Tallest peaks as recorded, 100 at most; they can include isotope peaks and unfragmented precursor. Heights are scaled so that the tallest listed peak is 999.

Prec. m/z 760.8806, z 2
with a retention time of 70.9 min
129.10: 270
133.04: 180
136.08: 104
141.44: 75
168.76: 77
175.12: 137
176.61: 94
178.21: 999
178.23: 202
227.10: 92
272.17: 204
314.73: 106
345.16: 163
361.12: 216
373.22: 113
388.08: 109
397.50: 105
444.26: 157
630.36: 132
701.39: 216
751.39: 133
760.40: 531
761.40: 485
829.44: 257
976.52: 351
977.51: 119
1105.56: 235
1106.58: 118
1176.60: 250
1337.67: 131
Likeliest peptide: ALC[Carbamidomethyl]AEFQASVATPR
ID confidence: 0.99
Also possible: none in contention
Modifications: carbamidomethylation on C3 | Elemental formula: C65H105N19O21S | Calculated mass: 1519.7453 Da | Precursor mass error: +0.9 ppm | Explained intensity: 41% | Bonds covered: 10 of 13 | From protein: Mannose-binding protein C (MBL2, A0A1D5R122) | Organism: Macaca mulatta | Precursor neutral mass: 1519.747 Da
Identified fragments: 133.04 (Imm-C(cam)), 175.12 (y_1), 272.17 (y_2), 345.16 (b_3), 361.12 (internal-C[Carbamidomethyl]AE), 373.22 (y_3), 444.26 (y_4), 630.36 (y_6), 701.39 (y_7), 829.44 (y_8), 976.52 (y_9), 1105.56 (y_10), 1176.60 (y_11)

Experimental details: Derived from Macaca mulatta. Experimental condition: material: depleted plasma; health: cortical injury of primary motor cortex; time: 14 days after injury (before second infusion). Proteolysis was carried out with trypsin. Instrument: Orbitrap Fusion Lumos (fragmentation by HCD).